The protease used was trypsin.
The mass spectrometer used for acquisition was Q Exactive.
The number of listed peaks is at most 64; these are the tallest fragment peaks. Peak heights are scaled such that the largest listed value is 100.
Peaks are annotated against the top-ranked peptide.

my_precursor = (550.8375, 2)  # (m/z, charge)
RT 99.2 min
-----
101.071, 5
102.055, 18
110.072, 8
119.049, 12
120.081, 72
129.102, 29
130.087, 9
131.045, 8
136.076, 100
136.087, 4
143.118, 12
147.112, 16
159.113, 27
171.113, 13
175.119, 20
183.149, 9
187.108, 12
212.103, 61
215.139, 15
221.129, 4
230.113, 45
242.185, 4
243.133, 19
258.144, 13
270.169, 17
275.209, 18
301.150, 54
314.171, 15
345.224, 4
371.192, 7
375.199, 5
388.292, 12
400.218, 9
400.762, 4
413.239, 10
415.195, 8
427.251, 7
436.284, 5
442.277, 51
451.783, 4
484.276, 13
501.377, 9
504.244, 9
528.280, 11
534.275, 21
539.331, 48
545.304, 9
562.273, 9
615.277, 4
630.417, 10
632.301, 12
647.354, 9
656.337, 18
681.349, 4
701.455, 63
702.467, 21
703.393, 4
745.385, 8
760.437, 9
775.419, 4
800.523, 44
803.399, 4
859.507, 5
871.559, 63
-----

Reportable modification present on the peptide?
Yes. Present: carbamylation on the N-terminus.

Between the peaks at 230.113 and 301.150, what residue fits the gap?
The gap amounts to 71.037; the matching residue is alanine (A) at residue mass 71.037.

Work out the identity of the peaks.
147.112 (y1 +K), 275.209 (y2 +K), 388.292 (y3 +I), 501.377 (y4 +I), 630.417 (y5 +E), 701.455 (y6 +A), 800.523 (y7 +V), 400.762 (y7++), 871.559 (y8 +A), 436.284 (y8++), 131.045 (b1 +[Carbamyl]-S), 230.113 (b2 +V), 301.150 (b3 +A), 400.218 (b4 +V), 129.102 (y1-H2O), 130.087 (y1-NH3), 212.103 (b2-H2O), 314.171 (AEI internal), 371.192 (AVAE internal), 413.239 (VAEI internal), 427.251 (AEII internal), 102.055 (immonium E)

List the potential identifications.
[Carbamyl]-SVAVAEIIKK [probable, 90%]